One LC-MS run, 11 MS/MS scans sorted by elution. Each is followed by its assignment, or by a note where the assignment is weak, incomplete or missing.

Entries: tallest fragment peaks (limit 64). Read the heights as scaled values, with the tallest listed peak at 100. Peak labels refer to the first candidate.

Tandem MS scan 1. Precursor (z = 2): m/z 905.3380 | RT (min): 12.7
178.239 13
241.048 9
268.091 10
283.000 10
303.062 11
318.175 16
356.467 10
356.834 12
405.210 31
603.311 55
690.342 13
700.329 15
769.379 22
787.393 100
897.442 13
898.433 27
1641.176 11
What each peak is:
318.175  y4
405.210  y5 +S
603.311  y7 +PT
690.342  y8 +S
787.393  y9 +P
769.379  y9-H2O
897.442  y10-H2O
898.433  y10-NH3
Interpretation: SQS(+79.97)S(+79.97)DTEQPSPTSGGGK
Posterior probability: 25%
Not ruled out: S(+79.97)QSS(+79.97)DTEQPSPTSGGGK 20%; S(+79.97)QS(+79.97)SDTEQPSPTSGGGK 20%; SQSS(+79.97)DT(+79.97)EQPSPTSGGGK 10%; other 25%
The peaks do not settle the modification site.
Precursor neutral mass: 1808.661 Da

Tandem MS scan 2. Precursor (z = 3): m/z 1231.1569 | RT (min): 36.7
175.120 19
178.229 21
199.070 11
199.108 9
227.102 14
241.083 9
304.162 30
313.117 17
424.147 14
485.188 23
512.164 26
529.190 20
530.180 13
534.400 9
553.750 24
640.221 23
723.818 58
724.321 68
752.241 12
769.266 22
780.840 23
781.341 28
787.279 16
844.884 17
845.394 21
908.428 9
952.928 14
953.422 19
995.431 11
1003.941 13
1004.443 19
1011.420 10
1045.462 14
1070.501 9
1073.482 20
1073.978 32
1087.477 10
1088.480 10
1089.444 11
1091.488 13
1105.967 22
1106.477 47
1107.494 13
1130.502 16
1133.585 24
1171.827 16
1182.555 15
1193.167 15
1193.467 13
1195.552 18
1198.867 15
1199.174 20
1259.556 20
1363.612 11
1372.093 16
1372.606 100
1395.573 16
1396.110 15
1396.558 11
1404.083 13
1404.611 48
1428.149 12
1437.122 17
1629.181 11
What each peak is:
175.120  y1 +R
304.162  y2 +E
553.750  y8^2
723.818  y11^2 +PQD
780.840  y12^2 +N
844.884  y13^2 +K
952.928  y15^2 +SE
1088.480  y8-H2O
199.070  b2-H2O
530.180  b5-H3PO4
787.279  b7-H3PO4
485.188  int EPEE
724.321  y11^2 M+1
781.341  y12^2 M+1
953.422  y15^2 M+1
Interpretation: ESES(+79.97)DQEPEEEIGM(+15.99)TSEKNPQDEQERMEER
Posterior probability: 35%
Not ruled out: ES(+79.97)ESDQEPEEEIGM(+15.99)TSEKNPQDEQERMEER 35%; ESESDQEPEEEIGM(+15.99)T(+79.97)SEKNPQDEQERMEER 20%; other 10%
The peaks do not settle the modification site.
Precursor neutral mass: 3690.449 Da

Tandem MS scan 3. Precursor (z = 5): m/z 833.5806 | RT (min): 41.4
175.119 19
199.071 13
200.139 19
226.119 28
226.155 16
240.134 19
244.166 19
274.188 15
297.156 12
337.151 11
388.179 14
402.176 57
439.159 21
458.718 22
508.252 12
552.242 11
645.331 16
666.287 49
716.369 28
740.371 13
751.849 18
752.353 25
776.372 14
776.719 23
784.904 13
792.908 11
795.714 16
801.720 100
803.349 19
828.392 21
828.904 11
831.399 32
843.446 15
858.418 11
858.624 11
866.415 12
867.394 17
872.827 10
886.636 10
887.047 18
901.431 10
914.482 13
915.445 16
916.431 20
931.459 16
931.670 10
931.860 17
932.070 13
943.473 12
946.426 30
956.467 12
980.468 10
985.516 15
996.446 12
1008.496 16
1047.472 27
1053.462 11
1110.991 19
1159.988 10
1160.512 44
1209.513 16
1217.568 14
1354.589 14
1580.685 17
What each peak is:
867.394  y8
751.849  y14^2
916.431  y17^2 +DLT
980.468  y18^2 +Q
956.467  b9
200.139  a2
752.353  y14^2 M+1
Interpretation: NIEKPTGTDPAGRDS(+79.97)PIQSC(+57.02)QDLTPVSHSQSETQMGSK
Posterior probability: 50%
Not ruled out: NIEKPTGTDPAGRDSPIQS(+79.97)C(+57.02)QDLTPVSHSQSETQMGSK 5%; other 45%
The peaks do not settle the modification site.
Precursor neutral mass: 4162.867 Da

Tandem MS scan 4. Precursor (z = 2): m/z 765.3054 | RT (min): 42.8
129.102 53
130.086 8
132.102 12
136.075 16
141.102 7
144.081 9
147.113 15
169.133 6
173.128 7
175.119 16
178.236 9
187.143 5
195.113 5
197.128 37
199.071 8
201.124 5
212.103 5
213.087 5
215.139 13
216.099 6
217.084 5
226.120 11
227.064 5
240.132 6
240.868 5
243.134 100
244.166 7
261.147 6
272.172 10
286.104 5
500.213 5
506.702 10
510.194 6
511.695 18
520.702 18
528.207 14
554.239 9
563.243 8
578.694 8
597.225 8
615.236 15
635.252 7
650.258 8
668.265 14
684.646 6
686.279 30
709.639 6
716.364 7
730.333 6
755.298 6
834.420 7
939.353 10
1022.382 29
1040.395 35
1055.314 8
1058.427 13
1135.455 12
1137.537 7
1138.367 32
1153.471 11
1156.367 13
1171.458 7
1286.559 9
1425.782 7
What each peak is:
132.102  y1 +L
261.147  y2 +E
528.207  b5
615.236  b6 +S
686.279  b7 +A
1055.314  b10 +S(+79.97)SD
1156.367  b11 +T
578.694  b11^2
243.134  y2-H2O
286.104  b3-H2O
510.194  b5-H2O
597.225  b6-H2O
668.265  b7-H2O
755.298  b8-H3PO4
1138.367  b11-H2O
500.213  a5
Interpretation: SSESHSAS(+79.97)SDTIEL
Posterior probability: 60%
Not ruled out: SSESHSASS(+79.97)DTIEL 35%
The peaks do not settle the modification site.
Precursor neutral mass: 1528.596 Da

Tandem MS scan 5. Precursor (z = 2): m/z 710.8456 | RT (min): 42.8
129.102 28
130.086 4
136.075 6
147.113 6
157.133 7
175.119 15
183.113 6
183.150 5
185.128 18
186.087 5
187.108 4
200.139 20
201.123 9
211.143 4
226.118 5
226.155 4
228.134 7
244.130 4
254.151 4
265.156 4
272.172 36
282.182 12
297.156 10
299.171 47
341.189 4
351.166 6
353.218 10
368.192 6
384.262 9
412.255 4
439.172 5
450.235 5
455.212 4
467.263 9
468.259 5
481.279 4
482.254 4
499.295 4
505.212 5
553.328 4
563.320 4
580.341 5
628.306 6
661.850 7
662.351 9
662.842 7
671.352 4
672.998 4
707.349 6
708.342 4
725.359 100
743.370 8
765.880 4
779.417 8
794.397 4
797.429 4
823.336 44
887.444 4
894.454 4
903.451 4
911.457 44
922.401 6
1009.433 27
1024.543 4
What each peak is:
175.119  y1 +R
272.172  y2 +P
439.172  y3 +S(+79.97)
823.336  y7
922.401  y8 +V
1009.433  y9 +S
185.128  b2 +LA
299.171  b3 +N
412.255  b4 +I
341.189  y3-H3PO4
628.306  y6-H3PO4
725.359  y7-H3PO4
911.457  y9-H3PO4
1024.543  y10-H3PO4
481.279  b5-H2O
580.341  b6-H2O
157.133  a2
384.262  a4
661.850  parent-H3PO4^2
183.113  int IS-H2O
186.087  int AN
187.108  int SV
200.139  int NI-CO
201.123  int IS
228.134  int NI
662.351  parent-H3PO4^2 M+1
Interpretation: LANISVPASES(+79.97)PR
Posterior probability: 99%
Modified residues: phosphorylation on S11 | Formula: C57H98N17O23P | Precursor neutral mass: 1419.677 Da

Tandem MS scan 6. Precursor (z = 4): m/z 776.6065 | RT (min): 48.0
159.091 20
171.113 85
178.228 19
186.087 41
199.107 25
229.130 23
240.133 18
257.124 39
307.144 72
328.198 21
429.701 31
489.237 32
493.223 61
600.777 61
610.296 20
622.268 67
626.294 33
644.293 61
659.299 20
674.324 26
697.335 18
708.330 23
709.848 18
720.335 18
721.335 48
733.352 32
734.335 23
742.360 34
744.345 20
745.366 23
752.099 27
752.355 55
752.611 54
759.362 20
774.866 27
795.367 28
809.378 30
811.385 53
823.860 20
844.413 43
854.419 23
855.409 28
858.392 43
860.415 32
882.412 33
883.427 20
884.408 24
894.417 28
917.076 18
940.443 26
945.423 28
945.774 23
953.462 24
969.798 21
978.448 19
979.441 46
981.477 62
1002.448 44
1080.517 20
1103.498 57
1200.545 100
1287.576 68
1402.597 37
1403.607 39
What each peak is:
307.144  y2 +C(+57.02)K
493.223  y3 +W
622.268  y4 +E
721.335  y5 +V
858.392  y6 +H
429.701  y6^2
945.423  y7 +S
1002.448  y8 +G
1103.498  y9 +T
1200.545  y10 +P
600.777  y10^2
1287.576  y11 +S
644.293  y11^2
1402.597  y12 +D
978.448  y27^3
171.113  b2 +VA
981.477  b11
744.345  b15^2
720.335  b22^3
186.087  int AGG
199.107  int PT
257.124  int AGGA
159.091  imm(W)
1403.607  y12 M+1
Interpretation: VAGGASASSRHPS(+79.97)IETLDSPTGSHVEWC(+57.02)K
Posterior probability: 30%
Not ruled out: VAGGAS(+79.97)ASSRHPSIETLDSPTGSHVEWC(+57.02)K 30%; VAGGASAS(+79.97)SRHPSIETLDSPTGSHVEWC(+57.02)K 20%; VAGGASASS(+79.97)RHPSIETLDSPTGSHVEWC(+57.02)K 15%
The peaks do not settle the modification site.
Precursor neutral mass: 3102.397 Da

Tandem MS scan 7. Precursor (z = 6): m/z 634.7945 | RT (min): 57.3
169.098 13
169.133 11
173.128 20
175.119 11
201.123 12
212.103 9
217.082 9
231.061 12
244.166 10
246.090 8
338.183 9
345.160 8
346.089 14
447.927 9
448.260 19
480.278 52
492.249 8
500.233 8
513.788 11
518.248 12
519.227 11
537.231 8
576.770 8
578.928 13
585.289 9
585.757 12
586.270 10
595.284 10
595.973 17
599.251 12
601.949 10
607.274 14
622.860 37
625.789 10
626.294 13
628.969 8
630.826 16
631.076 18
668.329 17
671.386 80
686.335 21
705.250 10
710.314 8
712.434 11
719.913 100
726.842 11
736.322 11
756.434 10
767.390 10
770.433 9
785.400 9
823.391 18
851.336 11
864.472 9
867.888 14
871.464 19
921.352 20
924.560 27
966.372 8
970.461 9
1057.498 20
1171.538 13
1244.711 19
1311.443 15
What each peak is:
864.472  y7
1244.711  y11
622.860  y11^2
671.386  y12^2 +P
447.927  y12^3
719.913  y13^2 +P
480.278  y13^3
770.433  y14^2 +T
201.123  b2 +TV
518.248  b5 +SET
686.335  b7 +PA
785.400  b8 +V
500.233  b5-H2O
668.329  b7-H2O
767.390  b8-H2O
173.128  a2
169.098  int PA
217.082  int SE
231.061  int DD
346.089  int DDD
705.250  int PPVS(+79.97)ED
Interpretation: TVSETPAVPPVS(+79.97)EDEDDDDDATPPPVIAPRPEHTK
Posterior probability: 85%
Not ruled out: other 15%
Modified residues: phosphorylation on S12 | Formula: C159H248N41O65P | Precursor neutral mass: 3802.723 Da

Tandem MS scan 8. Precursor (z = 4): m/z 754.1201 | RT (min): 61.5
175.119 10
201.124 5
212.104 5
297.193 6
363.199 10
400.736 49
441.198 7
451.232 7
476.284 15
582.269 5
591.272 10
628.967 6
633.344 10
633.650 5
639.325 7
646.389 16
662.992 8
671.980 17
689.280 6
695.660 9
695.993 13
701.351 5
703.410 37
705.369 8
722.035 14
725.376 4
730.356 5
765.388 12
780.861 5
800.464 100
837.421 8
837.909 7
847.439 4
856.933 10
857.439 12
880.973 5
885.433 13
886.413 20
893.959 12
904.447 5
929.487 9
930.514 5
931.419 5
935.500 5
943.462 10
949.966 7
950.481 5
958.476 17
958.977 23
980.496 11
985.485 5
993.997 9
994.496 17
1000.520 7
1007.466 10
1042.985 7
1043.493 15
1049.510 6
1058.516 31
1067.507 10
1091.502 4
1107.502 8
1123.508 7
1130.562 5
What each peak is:
175.119  y1 +R
363.199  y3 +TS
476.284  y4 +L
646.389  y6 +GL
703.410  y7 +G
800.464  y8 +P
400.736  y8^2
885.433  b8
591.272  b15^3
628.967  b16^3 +L
1007.466  b17^2 +E
671.980  b17^3
1042.985  b18^2 +A
695.660  b18^3
1107.502  b19^2 +E
1091.502  b10-H2O
837.421  b15-H3PO4^2
893.959  b16-H3PO4^2
958.476  b17-H3PO4^2
993.997  b18-H3PO4^2
1058.516  b19-H3PO4^2
212.104  int PGG
695.993  b18^3 M+1
958.977  b17-H3PO4^2 M+1
994.496  b18-H3PO4^2 M+1
1043.493  b18^2 M+1
Interpretation: ATERPMAQHSS(+79.97)RPELLEAEPGGLLTSR
Posterior probability: 45%
Not ruled out: ATERPMAQHS(+79.97)SRPELLEAEPGGLLTSR 40%; other 15%
The peaks do not settle the modification site.
Precursor neutral mass: 3012.451 Da

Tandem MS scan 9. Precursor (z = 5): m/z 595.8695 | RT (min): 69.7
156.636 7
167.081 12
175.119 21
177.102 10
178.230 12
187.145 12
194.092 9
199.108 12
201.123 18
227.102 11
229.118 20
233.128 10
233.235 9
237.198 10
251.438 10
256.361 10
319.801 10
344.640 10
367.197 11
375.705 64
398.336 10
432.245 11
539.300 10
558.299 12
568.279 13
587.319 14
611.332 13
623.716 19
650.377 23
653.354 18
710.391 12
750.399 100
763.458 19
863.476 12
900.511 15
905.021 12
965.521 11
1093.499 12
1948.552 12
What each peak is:
175.119  y1 +R
539.300  y4 +QVH
653.354  y5 +N
750.399  y6 +P
375.705  y6^2
863.476  y7 +L
432.245  y7^2
229.118  b2 +LD
367.197  y6-NH3^2
611.332  y11-H3PO4^2
201.123  a2
Interpretation: LDPYDSSEDDKEYVGFAT(+79.97)LPNQVHR
Posterior probability: 55%
Not ruled out: LDPYDSS(+79.97)EDDKEYVGFATLPNQVHR 10%; LDPYDS(+79.97)SEDDKEYVGFATLPNQVHR 10%; LDPYDSSEDDKEY(+79.97)VGFATLPNQVHR 5%; other 20%
The peaks do not settle the modification site.
Precursor neutral mass: 2974.311 Da

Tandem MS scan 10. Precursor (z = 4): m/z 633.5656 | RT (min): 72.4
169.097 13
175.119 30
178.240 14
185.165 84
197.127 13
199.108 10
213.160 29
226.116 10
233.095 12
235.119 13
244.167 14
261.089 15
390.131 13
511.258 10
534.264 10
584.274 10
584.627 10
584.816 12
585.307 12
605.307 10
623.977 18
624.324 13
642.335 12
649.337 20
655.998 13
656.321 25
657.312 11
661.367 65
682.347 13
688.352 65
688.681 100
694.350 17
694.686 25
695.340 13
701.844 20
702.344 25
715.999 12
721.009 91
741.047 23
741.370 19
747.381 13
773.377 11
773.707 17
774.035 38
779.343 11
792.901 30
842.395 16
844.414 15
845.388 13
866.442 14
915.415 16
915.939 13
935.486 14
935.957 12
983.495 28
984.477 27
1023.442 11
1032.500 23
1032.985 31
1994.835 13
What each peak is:
175.119  y1 +R
661.367  y5
842.395  y6 +T(+79.97)
773.377  y12^2
915.415  y14^2 +FH
656.321  y15^3 +H
1032.500  y16^2 +P
721.009  y17^3 +P
773.707  y19^3 +SA
213.160  b2 +VL
935.957  b16^2
984.477  b17^2 +P
792.901  y13-H3PO4^2
866.442  y14-H3PO4^2
983.495  y16-H3PO4^2
701.844  b13-NH3^2
935.486  b17-H3PO4^2
185.165  a2
169.097  int AP
235.119  int PH
702.344  b13-NH3^2 M+1
774.035  y19^3 M+1
Interpretation: VLSAPPHFHFGQTNRT(+79.97)PEFLR
Posterior probability: 80%
Not ruled out: VLSAPPHFHFGQT(+79.97)NRTPEFLR 15%
The peaks do not settle the modification site.
Precursor neutral mass: 2530.233 Da

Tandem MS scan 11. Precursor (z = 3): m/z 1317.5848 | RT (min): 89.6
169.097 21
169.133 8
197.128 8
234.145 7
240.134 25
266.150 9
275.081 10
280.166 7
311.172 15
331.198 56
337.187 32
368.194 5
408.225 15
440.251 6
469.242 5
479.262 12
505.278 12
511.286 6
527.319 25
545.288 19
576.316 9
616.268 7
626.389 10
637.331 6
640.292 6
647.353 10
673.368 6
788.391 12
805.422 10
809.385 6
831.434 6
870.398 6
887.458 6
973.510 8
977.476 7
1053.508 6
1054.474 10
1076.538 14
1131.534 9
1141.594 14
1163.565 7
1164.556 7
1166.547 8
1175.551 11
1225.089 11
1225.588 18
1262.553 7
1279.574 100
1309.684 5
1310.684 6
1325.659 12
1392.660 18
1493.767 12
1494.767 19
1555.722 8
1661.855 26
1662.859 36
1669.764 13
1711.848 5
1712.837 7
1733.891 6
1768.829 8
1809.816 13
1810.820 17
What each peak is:
809.385  y6
1279.574  y10
640.292  y10^2
1392.660  y11 +L
1555.722  y12 +Y
1669.764  y13 +N
1768.829  y14 +V
275.081  b2 +NC(+57.02)
1262.553  y10-NH3
Interpretation: NC(+57.02)PS(+79.97)PMQTGAATDDSKTNLIVNYLPQNMTQEEFR
Posterior probability: 40%
Not ruled out: NC(+57.02)PSPMQTGAATDDS(+79.97)KTNLIVNYLPQNMTQEEFR 5%; NC(+57.02)PSPMQT(+79.97)GAATDDSKTNLIVNYLPQNMTQEEFR 5%; other 50%
The peaks do not settle the modification site.
Precursor neutral mass: 3949.733 Da

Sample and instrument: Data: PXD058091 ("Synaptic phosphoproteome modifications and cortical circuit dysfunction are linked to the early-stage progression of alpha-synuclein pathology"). The sample analysed here came from Mus musculus. The sample: strain: C57; material: sensorimotor cortex homogenate; treatment: alpha-synuclein preformed fibrils; time: 3 months post-injection; extract: phosphopeptide enrichment (PolyMAC). Protease used: trypsin. MS2 spectra: HCD, acquired on Orbitrap Fusion Lumos.